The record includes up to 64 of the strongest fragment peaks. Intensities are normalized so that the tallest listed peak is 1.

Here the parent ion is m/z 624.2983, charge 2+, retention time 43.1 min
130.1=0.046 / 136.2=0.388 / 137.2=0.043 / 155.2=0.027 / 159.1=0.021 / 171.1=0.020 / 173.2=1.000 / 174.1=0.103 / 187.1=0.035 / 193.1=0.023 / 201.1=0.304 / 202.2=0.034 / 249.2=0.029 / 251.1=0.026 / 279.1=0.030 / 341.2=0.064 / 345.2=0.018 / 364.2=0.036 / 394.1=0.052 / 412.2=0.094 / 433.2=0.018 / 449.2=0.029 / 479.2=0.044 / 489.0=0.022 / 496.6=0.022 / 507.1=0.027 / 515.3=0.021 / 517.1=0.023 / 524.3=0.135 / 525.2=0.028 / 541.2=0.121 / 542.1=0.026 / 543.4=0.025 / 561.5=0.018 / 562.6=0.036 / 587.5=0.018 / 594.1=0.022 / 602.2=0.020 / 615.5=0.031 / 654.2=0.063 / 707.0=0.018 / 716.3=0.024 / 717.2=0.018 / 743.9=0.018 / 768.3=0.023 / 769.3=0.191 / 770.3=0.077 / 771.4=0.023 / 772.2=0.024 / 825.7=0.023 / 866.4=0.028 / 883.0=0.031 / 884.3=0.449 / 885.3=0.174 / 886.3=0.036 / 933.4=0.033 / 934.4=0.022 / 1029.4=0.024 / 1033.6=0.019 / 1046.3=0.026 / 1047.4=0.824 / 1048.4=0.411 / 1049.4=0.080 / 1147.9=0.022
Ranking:
1. SLYDDIEAGEK(+8.01) [99%]
Formula: C47[13C]6H82N10[15N]2O22 | Precursor mass error: +0.9 ppm | Observed mass: 1246.582 Da | Residues whose order the peaks leave open: S1-L2, G9-E10
Marked peaks:
  136.2 Y immonium
  155.2 y_1
  173.2 a_2
  201.1 b_2
  341.2 y_3
  364.2 b_3
  412.2 y_4
  479.2 b_4
  524.3 y_9²⁺ or y_5-NH3
  541.2 y_5
  542.1 y_5 M+1
  594.1 b_5
  769.3 y_7
  770.3 y_7 M+1
  866.4 y_8-H2O
  884.3 y_8
  885.3 y_8 M+1
  1029.4 y_9-H2O
  1047.4 y_9
  1048.4 y_9 M+1

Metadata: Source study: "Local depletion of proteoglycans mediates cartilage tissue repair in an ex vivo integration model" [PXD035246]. Taxon: Sus scrofa domesticus. Porcine articular cartilage explants were injured (cut) or left uninjured and cultured to study how damaged cartilage surfaces integrate. Newly synthesized proteins were labelled by pulsed SILAC (heavy arginine and lysine for 7 days after a light pre-culture) and the integration tissue was analysed by proteomics. Conditions of this sample: material: articular cartilage explant; medium: SILAC DMEM with 10% dialyzed FBS, heavy arginine and lysine. Cleaved with trypsin. Tandem mass spectra were obtained on Orbitrap Fusion Lumos by means of HCD fragmentation. Expect fragment mass errors of up to 0.5 m/z.